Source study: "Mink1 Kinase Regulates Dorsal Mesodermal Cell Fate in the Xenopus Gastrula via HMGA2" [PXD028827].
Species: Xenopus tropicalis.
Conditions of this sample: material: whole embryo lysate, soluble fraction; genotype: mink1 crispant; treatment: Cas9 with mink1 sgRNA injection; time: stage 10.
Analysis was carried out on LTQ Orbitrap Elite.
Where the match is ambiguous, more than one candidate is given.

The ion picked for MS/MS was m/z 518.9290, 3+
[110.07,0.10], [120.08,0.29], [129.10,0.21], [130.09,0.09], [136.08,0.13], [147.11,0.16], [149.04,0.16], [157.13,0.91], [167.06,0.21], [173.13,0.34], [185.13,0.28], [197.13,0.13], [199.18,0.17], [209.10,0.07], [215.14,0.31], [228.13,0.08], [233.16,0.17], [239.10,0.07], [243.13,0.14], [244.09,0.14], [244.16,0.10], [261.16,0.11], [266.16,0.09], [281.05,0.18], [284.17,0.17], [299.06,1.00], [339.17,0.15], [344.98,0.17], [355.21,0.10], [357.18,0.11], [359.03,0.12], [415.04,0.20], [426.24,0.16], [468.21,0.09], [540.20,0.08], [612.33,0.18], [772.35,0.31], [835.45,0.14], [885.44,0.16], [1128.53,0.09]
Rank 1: ALELNELC[+57.0215]WAAHK
Est. probability: 99%
PTMs: carbamidomethylation on C8
Formula: C69H107N19O20S
Observed mass: 1553.765 Da
Peaks accounted for: {"a2": 157.13, "y6": 772.35, "b2": 185.13, "y1-H2O": 129.10, "y5": 612.33, "y2": 284.17, "y7": 885.44, "y1": 147.11, "y4": 426.24, "ELN-H2O internal": 339.17, "ELN internal": 357.18, "y3": 355.21, "Imm-H": 110.07, "y2-H2O": 266.16, "y9": 1128.53, "y1-NH3": 130.09}